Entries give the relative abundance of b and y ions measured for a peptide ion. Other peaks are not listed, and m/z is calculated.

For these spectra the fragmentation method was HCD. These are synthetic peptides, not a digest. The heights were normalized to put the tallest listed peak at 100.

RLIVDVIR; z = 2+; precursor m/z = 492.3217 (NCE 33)
• 175.1190 (67) y1
• 270.1924 (2) b2
• 288.2030 (5) y2
• 299.1896 (1) b5²⁺
• 348.7238 (1) b6²⁺
• 383.2765 (4) b3
• 387.2714 (77) y3
• 482.3449 (5) b4
• 502.2984 (6) y4
• 597.3719 (100) b5
• 601.3668 (10) y5
• 696.4403 (41) b6
• 714.4509 (25) y6
• 809.5244 (19) b7
• 827.5349 (28) y7

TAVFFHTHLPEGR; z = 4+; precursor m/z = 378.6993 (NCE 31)
• 173.0921 (46) b2
• 175.1190 (43) y1
• 181.0951 (2) y3²⁺
• 229.6215 (33) y4²⁺
• 232.1404 (38) y2
• 272.1605 (15) b3
• 316.1666 (12) y8³⁺
• 354.6930 (1) y6²⁺
• 361.1830 (100) y3
• 365.1894 (13) y9³⁺
• 405.2169 (3) y7²⁺
• 414.2122 (10) y10³⁺
• 447.2350 (51) y11³⁺
• 458.2358 (71) y4
• 471.2350 (4) b8²⁺
• 473.7463 (77) y8²⁺
• 547.2805 (28) y9²⁺
• 566.2973 (6) b5
• 571.3198 (10) y5
• 620.8147 (25) y10²⁺
• 708.3787 (12) y6
• 809.4265 (4) y7

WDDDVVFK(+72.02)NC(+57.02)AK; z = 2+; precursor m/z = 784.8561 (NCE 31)
• 147.1128 (100) y1
• 218.1499 (14) y2
• 302.1135 (26) b2
• 417.1405 (16) b3
• 532.1674 (52) b4
• 576.7896 (4) y9²⁺
• 596.2695 (5) b9²⁺
• 631.2358 (10) b5
• 730.3043 (5) b6
• 877.3727 (5) b7

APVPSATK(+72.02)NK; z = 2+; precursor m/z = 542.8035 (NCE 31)
• 147.1128 (9) y1
• 169.0972 (85) b2
• 261.1557 (3) y2
• 268.1656 (21) b3
• 365.2183 (1) b4
• 409.2243 (44) y7²⁺
• 452.2504 (5) b5
• 458.7585 (3) y8²⁺
• 461.2718 (4) y3
• 507.2849 (2) y9²⁺
• 523.2875 (1) b6
• 562.3195 (4) y4
• 624.3351 (1) b7
• 633.3566 (7) y5
• 720.3887 (14) y6
• 817.4414 (100) y7
• 916.5098 (12) y8
• 1013.5626 (1) y9

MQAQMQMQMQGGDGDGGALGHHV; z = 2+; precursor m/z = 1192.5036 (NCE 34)
• 255.1452 (51) y2
• 260.1064 (100) b2
• 331.1435 (35) b3
• 392.2041 (32) y3
• 449.2256 (18) y4
• 459.2020 (41) b4
• 718.3011 (19) b6
• 747.3896 (65) y8
• 919.4380 (32) y10
• 1091.4865 (20) y12
• 1148.5079 (34) y13
• 1407.6069 (26) y15
• 1666.7061 (29) y17

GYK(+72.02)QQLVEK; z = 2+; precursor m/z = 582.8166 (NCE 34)
• 147.1128 (50) y1
• 221.0921 (30) b2
• 276.1554 (47) y2
• 339.1663 (4) b5²⁺
• 375.2238 (44) y3
• 421.2082 (53) b3
• 472.7742 (28) y7²⁺
• 488.3079 (39) y4
• 549.2667 (5) b4
• 554.3058 (8) y8²⁺
• 616.3665 (40) y5
• 677.3253 (4) b5
• 744.4250 (78) y6
• 790.4094 (3) b6
• 889.4778 (2) b7
• 944.5411 (100) y7

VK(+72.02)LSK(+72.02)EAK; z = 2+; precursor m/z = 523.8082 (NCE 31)
• 147.1128 (27) y1
• 218.1499 (14) y2
• 274.1579 (2) y4²⁺
• 300.1918 (47) b2
• 347.1925 (12) y3
• 350.7156 (2) b5²⁺
• 374.2160 (15) y6²⁺
• 413.2758 (9) b3
• 474.2740 (34) y7²⁺
• 547.3086 (11) y4
• 634.3406 (37) y5
• 700.4240 (1) b5
• 747.4247 (100) y6
• 947.5408 (22) y7

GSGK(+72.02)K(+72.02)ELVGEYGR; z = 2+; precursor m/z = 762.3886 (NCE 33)
• 145.0608 (10) b2
• 175.1190 (100) y1
• 202.0822 (8) b3
• 232.1404 (13) y2
• 395.2037 (18) y3
• 524.2463 (12) y4
• 581.2678 (46) y5
• 602.3144 (10) b5
• 680.3362 (36) y6
• 793.4203 (25) y7
• 922.4629 (55) y8
• 1122.5790 (58) y9